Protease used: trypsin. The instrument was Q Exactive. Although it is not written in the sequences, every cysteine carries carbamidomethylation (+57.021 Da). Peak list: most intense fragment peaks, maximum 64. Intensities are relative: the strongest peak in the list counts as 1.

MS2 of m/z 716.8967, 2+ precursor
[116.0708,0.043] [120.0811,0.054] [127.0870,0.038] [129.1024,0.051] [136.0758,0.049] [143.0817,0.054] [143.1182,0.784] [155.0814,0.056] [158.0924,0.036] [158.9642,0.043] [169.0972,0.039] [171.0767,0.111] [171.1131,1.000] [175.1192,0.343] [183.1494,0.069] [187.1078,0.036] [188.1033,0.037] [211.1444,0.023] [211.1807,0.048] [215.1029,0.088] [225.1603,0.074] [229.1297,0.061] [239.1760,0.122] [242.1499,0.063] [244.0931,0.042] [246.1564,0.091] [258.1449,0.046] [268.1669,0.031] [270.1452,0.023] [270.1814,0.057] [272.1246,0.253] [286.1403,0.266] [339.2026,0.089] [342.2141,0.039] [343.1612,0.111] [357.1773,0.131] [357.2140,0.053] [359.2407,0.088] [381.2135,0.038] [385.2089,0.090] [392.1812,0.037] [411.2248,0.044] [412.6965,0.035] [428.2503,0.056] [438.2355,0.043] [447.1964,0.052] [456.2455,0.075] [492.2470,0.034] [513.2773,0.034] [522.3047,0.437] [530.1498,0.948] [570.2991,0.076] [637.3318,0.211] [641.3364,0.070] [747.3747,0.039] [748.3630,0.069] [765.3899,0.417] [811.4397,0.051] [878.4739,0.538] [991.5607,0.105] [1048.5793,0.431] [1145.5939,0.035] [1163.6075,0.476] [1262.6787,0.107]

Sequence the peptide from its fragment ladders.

For precursor m/z 716.8967 and charge 2+: neutral mass 1431.779 Da.

The y series is read from the C-terminus and starts from water plus a proton (19.018):
y1 175.1192: +156.1014 = R
y2 246.1564: +71.0372 = A
y3 359.2407: +113.0843 = L/I
y4 522.3047: +163.0640 = Y
y5 637.3318: +115.0271 = D
y6 765.3899: +128.0581 = Q
y7 878.4739: +113.0840 = L/I
y8 991.5607: +113.0868 = L/I
y9 1048.5793: +57.0186 = G
y10 1163.6075: +115.0282 = a mass that would fit D
y11 1262.6787: +99.0712 = V
How far from the last y ion to MH+? 170.11 = a gap that could be A + V, or G + L/I

b ladder from the N-terminus, baseline proton = 1.007:
b2 171.1131: +170.1058 = a gap that could be A + V, or G + L/I
b3 270.1814: +99.0683 = V
b4 385.2089: +115.0275 = a mass that would fit D

The steps fix (170.1058 Da)V(115.0275 Da)GLLQDYLAR, where a mass stands for residues that they leave open. Any L could be I.

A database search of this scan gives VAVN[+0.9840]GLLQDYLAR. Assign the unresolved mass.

The gap of 170.1058 is VA, calculated 170.106.
The gap of 115.0275 is N[+0.9840], calculated 115.027.
Calculated mass 1431.772 Da; observed 1431.779 Da.

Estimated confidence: 99%
Fragment ions:
ion	m/z
b2	171.1131
a2	143.1182
y7	878.4739
y10	1163.6075
y4	522.3047
y9	1048.5793
y6	765.3899
y1	175.1192
int(AVN[+0.9840])	286.1403
int(VN[+0.9840]G)	272.1246
y5	637.3318
int(LQD)	357.1773
int(AVN[+0.9840]G)	343.1612
y11	1262.6787
y8	991.5607
y2	246.1564
b4	385.2089
y3	359.2407
int(VN[+0.9840])	215.1029
y6-17	748.3630
int(LQ)	242.1499
y2-17	229.1297
b3	270.1814
a4	357.2140
imm. Y	136.0758
int(QD)	244.0931
y3-17	342.2141
y6-18	747.3747
int(DYL)	392.1812
int(VN[+0.9840]-28)	187.1078
y1-17	158.0924
y10-18	1145.5939